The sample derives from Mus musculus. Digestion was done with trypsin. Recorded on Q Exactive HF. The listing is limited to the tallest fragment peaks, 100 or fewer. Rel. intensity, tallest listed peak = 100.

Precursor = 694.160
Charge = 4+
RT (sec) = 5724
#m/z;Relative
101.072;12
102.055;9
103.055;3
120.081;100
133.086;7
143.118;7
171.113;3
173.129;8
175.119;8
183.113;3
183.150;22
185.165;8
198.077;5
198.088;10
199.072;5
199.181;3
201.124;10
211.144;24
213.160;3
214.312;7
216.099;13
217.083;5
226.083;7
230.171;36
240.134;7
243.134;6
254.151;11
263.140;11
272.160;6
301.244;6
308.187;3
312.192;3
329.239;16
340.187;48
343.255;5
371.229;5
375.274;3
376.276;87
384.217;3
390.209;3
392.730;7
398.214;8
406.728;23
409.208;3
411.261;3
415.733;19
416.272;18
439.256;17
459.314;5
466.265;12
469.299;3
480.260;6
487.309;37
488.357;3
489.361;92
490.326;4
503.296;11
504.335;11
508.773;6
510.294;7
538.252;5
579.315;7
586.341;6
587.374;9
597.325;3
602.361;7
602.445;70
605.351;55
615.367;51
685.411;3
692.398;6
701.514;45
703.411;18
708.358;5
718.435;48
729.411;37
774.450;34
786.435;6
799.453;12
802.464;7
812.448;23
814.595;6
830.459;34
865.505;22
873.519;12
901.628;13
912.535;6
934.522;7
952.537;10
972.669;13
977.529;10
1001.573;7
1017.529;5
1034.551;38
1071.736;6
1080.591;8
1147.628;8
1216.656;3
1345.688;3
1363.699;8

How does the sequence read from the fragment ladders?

The precursor has m/z 694.160 and charge 4+, which gives a neutral mass of 2772.611 Da.

From a start of water plus a proton (19.018), the y ions read from the C-terminal end:
y1 376.276: +357.258 = K(+229.16)
y2 489.361: +113.085 = L/I
y3 602.445: +113.084 = L/I
y4 701.514: +99.069 = V
y5 814.595: +113.081 = L/I
y6 901.628: +87.033 = S
y7 972.669: +71.041 = A
y8 1071.736: +99.067 = V
From the last y ion to the intact peptide (MH+): 1701.88 = an unassigned stretch

b series (read from the N-terminus; start 1.007, a proton):
b1 329.239: +328.232 = V with the terminal +229.16
b2 416.272: +87.033 = S
b3 487.309: +71.037 = A
b4 615.367: +128.058 = Q
b5 729.411: +114.044 = N
b6 830.459: +101.048 = T
b7 977.529: +147.070 = F
b8 1034.551: +57.022 = G
b9 1147.628: +113.077 = L/I
b11 1363.699: +216.071 = a gap that could be D + T, or E + S

From b 1363.699, y 1071.736 and the neutral mass: 339.19 = an unassigned stretch

Combined: (+229.16)-VSAQNTFGL(216.071 Da)(339.19 Da)VASLVLLK(+229.16). These steps give only the mass of each gap. Read L as L or I.

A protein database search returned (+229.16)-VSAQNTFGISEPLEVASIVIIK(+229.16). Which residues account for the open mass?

216.071 = SE (calculated 216.075)
339.19 = PLE (calculated 339.179)
Whole peptide: calculated 2772.604 Da, measured 2772.611.

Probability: 0.99
Fragment assignments:
m/z 101.07: immonium Q
m/z 102.06: immonium E
m/z 120.08: immonium F
m/z 143.12: internal GI-CO
m/z 171.11: internal GI
m/z 173.13: internal IS-CO
m/z 183.11: internal IS-H2O
m/z 183.15: internal PL-CO
m/z 185.17: internal IV-CO
m/z 198.09: internal NT-H2O
m/z 199.07: internal SE-H2O
m/z 201.12: internal IS
m/z 211.14: internal PL
m/z 213.16: internal IV
m/z 216.10: internal NT
m/z 217.08: internal SE
m/z 230.17: tag ion
m/z 243.13: internal LE
m/z 254.15: internal ASI-H2O
m/z 272.16: internal ASI
m/z 301.24: a_1
m/z 329.24: b_1
m/z 340.19: internal EPL
m/z 371.23: internal VASI
m/z 376.28: y_1
m/z 416.27: b_2
m/z 439.26: internal PLEV
m/z 459.31: a_3
m/z 469.30: b_3-H2O
m/z 487.31: b_3
m/z 489.36: y_2
m/z 510.29: internal PLEVA
m/z 587.37: a_4
m/z 597.33: internal PLEVAS
m/z 602.45: y_3
m/z 615.37: b_4
m/z 701.51: y_4
m/z 729.41: b_5
m/z 802.46: a_6
m/z 812.45: b_6-H2O
m/z 814.60: y_5
m/z 830.46: b_6
m/z 901.63: y_6
m/z 972.67: y_7
m/z 977.53: b_7
m/z 1017.53: b_8-NH3
m/z 1034.55: b_8
m/z 1071.74: y_8
m/z 1147.63: b_9
m/z 1216.66: b_10-H2O
m/z 1345.69: b_11-H2O
m/z 1363.70: b_11
Looks chimeric with: (+229.16)-LFDIFSQQVATVIQSR (3+), giving y_1 175.12, y_3 390.21, b_2 490.33, y_4 503.30, y_5 602.36, b_3 605.35, y_6 703.41, b_4 718.44, y_7 774.45, b_5 865.51, y_8 873.52, b_6 952.54, y_9 1001.57, b_7 1080.59